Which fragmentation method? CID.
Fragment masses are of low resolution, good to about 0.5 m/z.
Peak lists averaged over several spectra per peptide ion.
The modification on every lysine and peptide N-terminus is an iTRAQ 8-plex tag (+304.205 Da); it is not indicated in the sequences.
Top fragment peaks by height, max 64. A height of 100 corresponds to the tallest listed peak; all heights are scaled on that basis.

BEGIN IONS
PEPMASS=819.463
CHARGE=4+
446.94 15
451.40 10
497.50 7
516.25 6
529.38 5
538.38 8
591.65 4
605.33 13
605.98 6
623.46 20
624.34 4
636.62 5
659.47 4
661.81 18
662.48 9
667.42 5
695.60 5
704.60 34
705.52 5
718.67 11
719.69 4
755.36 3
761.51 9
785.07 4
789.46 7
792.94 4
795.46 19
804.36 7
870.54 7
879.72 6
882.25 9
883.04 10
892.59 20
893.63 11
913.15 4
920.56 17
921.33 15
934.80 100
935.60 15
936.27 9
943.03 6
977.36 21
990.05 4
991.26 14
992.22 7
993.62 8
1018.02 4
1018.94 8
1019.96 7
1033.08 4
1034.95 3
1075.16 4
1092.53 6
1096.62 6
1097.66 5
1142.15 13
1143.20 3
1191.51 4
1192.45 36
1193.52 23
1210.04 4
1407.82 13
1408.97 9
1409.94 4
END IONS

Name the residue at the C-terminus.
Lysine, symbol K.

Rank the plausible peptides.
NNVMFEGILLKPSMVTPGAESK
Reliability: secure

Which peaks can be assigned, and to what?
446.94 = y(6)++ | 451.40 = y(1) | 497.50 = y(7)++ | 516.25 = b(2)-NH3 | 538.38 = y(2) | 667.42 = y(3) | 704.60 = y(11)++ | 718.67 = b(10)++ | 795.46 = y(5) | 882.25 = y(19)+++ | 892.59 = y(6) | 893.63 = y(6) 13C | 920.56 = y(12)++ | 934.80 = b(11)++ | 977.36 = y(13)++ | 993.62 = y(7) | 1096.62 = b(7) | 1097.66 = b(7) 13C | 1192.45 = b(16)++ | 1407.82 = y(11) | 1408.97 = y(11) 13C

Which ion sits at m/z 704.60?
m/z 704.60: y(11)++, the last 11 residues (PSMVTPGAESK), charge 2+.